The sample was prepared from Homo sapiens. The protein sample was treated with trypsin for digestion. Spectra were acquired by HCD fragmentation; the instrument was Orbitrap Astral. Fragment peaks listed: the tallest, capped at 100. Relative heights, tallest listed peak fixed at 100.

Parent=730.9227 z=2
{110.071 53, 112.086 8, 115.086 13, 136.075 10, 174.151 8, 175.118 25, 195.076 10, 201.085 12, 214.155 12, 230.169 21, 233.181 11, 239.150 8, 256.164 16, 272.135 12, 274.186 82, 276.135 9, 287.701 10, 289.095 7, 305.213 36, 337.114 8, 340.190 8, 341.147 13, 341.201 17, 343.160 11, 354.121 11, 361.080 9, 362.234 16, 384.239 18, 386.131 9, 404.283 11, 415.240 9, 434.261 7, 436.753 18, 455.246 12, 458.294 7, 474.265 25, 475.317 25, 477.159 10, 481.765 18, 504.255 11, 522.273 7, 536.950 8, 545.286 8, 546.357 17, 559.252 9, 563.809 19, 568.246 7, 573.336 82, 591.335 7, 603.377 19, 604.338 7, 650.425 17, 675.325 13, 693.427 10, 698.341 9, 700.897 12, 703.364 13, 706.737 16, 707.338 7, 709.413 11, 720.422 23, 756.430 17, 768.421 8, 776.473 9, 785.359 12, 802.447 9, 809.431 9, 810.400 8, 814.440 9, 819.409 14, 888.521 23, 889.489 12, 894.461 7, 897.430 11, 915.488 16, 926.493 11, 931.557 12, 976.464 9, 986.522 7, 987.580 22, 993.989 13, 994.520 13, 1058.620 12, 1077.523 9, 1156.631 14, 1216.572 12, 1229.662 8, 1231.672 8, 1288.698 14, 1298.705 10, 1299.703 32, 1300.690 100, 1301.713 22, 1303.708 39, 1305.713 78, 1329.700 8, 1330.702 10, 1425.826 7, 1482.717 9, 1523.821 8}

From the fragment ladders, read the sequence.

From precursor m/z 730.9227 and charge 2+, the neutral mass comes to 1459.831 Da.

y ladder, starting at 19.018 for water plus a proton, read from the C-terminus:
y1 175.118: +156.100 = R
y2 274.186: +99.068 = V
y4 474.265: +200.079 = a gap that fits A + E (order open)
y5 573.336: +99.071 = V
y? 915.488: +342.152 = an unresolved gap
y? 986.522: +71.034 = A
Going from the last y ion to the whole peptide (MH+): 474.32 = a gap that fits A + V, or G + L/I, after taking off the terminal +304.21 (order open)

b ladder, read from the N-terminal end, beginning with a proton (1.007):
b1 362.234: +361.227 = G with the terminal +304.21
b2 475.317: +113.083 = L/I
b3 546.357: +71.040 = A
b4 603.377: +57.020 = G
b? 888.521: +285.144 = a gap that fits E + R, or V + W (order open)
b? 987.580: +99.059 = V
b? 1058.620: +71.040 = A
Going from the last b ion to the whole peptide (MH+ minus water): 384.21 = an unresolved gap

Across the two ladders, b 1058.620 to the complement of y 274.186: 129.04 = E

So far the sequence reads (+304.21)-GLAG[gap 285.144]VAEVR, with masses in place of the unread parts. I and L are not distinguished.

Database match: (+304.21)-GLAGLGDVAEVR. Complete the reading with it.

Gap 285.144 -> LGD (285.132)
The whole peptide comes to 1459.832 Da, against 1459.831 measured.

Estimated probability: 0.99
What each peak is:
175.12: y1
274.19: y2
474.27: y4
573.34: y5
915.49: y9
986.52: y10
362.23: b1
475.32: b2
546.36: b3
603.38: b4
888.52: b7
987.58: b8
1058.62: b9
343.16: GLGD internal
112.09: immonium R-NH3
305.21: cleaved tag